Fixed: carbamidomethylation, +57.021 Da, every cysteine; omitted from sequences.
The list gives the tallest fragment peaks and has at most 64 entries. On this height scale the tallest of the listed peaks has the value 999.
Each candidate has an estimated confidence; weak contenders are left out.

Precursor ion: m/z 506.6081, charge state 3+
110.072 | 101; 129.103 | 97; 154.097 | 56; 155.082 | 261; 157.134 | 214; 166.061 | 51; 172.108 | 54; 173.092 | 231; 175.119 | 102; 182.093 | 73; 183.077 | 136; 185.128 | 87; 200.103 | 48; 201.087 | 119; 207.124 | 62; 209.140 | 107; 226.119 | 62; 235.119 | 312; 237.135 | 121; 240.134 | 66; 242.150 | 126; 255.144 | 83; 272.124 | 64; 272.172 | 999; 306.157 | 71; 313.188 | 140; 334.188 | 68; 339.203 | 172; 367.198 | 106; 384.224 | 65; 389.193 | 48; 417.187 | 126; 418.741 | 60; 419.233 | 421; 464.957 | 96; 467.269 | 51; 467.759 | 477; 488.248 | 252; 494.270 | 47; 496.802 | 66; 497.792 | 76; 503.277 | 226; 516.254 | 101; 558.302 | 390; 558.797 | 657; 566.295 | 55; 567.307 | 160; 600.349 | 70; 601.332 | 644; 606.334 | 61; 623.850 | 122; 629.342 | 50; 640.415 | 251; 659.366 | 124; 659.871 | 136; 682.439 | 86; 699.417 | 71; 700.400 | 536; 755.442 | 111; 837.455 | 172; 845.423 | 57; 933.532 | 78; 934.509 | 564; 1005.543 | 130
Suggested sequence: EAALQAPHVLSQ[+0.9840]PR (very strong)
Chemical formula: C66H108N20O21
Theoretical neutral mass: 1516.7998 Da
Intensity explained: 79%
From protein: Transmembrane protein 266 (TMEM266, Q2M3C6)
Protein's organism: Homo sapiens
Measured neutral mass: 1516.802 Da
Stretches of unproven order: E1-A2, S11-Q12
Peak assignments:
110.072 | 101 [immonium H]; 129.103 | 97 [none]; 154.097 | 56 [none]; 155.082 | 261 [none]; 157.134 | 214 [int AL-CO]; 166.061 | 51 [none]; 172.108 | 54 [int QA-CO]; 173.092 | 231 [a2]; 175.119 | 102 [y1]; 182.093 | 73 [none]; 183.077 | 136 [b2-H2O]; 185.128 | 87 [int AL]; 200.103 | 48 [int QA]; 201.087 | 119 [b2]; 207.124 | 62 [int PH-CO]; 209.140 | 107 [int HV-CO]; 226.119 | 62 [none]; 235.119 | 312 [int PH]; 237.135 | 121 [int HV]; 240.134 | 66 [none]; 242.150 | 126 [int LQ]; 255.144 | 83 [y2-NH3]; 272.124 | 64 [b3]; 272.172 | 999 [y2]; 306.157 | 71 [int APH]; 313.188 | 140 [int ALQ]; 334.188 | 68 [int PHV]; 339.203 | 172 [none]; 367.198 | 106 [b4-H2O]; 384.224 | 65 [int AALQ]; 389.193 | 48 [none]; 417.187 | 126 [none]; 418.741 | 60 [none]; 419.233 | 421 [y7^2+]; 464.957 | 96 [none]; 467.269 | 51 [none]; 467.759 | 477 [y8^2+]; 488.248 | 252 [y4]; 494.270 | 47 [y9-H2O^2+]; 496.802 | 66 [none]; 497.792 | 76 [none]; 503.277 | 226 [y9^2+]; 516.254 | 101 [none]; 558.302 | 390 [y10-H2O^2+]; 558.797 | 657 [y10-NH3^2+]; 566.295 | 55 [b6-H2O]; 567.307 | 160 [y10^2+]; 600.349 | 70 [none]; 601.332 | 644 [y5]; 606.334 | 61 [none]; 623.850 | 122 [y11^2+]; 629.342 | 50 [none]; 640.415 | 251 [none]; 659.366 | 124 [y12^2+]; 659.871 | 136 [y12^2+ 13C]; 682.439 | 86 [none]; 699.417 | 71 [none]; 700.400 | 536 [y6]; 755.442 | 111 [none]; 837.455 | 172 [y7]; 845.423 | 57 [none]; 933.532 | 78 [none]; 934.509 | 564 [y8]; 1005.543 | 130 [y9]

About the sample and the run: The sample derives from Homo sapiens. Proteolytic enzyme: trypsin. Fragmentation: HCD.